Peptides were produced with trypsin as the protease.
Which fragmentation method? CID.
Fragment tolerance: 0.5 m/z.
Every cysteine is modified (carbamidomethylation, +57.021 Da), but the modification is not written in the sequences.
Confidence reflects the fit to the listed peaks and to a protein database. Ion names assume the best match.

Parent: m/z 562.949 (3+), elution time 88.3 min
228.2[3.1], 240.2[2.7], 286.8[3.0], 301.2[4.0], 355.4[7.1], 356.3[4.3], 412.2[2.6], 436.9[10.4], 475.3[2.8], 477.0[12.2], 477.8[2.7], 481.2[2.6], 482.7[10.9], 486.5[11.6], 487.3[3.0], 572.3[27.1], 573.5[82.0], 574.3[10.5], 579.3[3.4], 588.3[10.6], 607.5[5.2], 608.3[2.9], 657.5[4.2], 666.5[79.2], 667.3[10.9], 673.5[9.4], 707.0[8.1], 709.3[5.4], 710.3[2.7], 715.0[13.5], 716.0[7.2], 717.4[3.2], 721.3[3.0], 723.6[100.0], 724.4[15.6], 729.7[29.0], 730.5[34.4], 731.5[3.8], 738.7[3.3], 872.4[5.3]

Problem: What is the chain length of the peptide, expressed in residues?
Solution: 15 residues.

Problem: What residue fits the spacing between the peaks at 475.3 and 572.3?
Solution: Measured gap 97.0 versus residue mass 97.1: a match to proline (P).

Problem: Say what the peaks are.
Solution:
475.3 → y4
572.3 → y5 +P
286.8 → y5++
709.3 → y6 +H
872.4 → y7 +Y
436.9 → y7++
486.5 → y8++ +V
573.5 → y10++ +SS
666.5 → y11++ +W
723.6 → y12++ +N
482.7 → y12+++
710.3 → y6 isotope

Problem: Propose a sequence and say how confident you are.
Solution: AGINWSSVYHPQATR (99%)

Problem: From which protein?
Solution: Uncharacterized protein (Bd2212, Q6ML11, Bdellovibrio bacteriovorus), residues 886 to 900.

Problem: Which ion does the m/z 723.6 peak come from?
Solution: m/z 723.6, ion y12++, the last 12 residues (NWSSVYHPQATR), charge 2+.

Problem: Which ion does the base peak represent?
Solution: Peak m/z 723.6 -> y12++: the last 12 residues (NWSSVYHPQATR), charge 2+.

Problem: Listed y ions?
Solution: y4, y5, y6, y7, y8, y10, y11 and y12.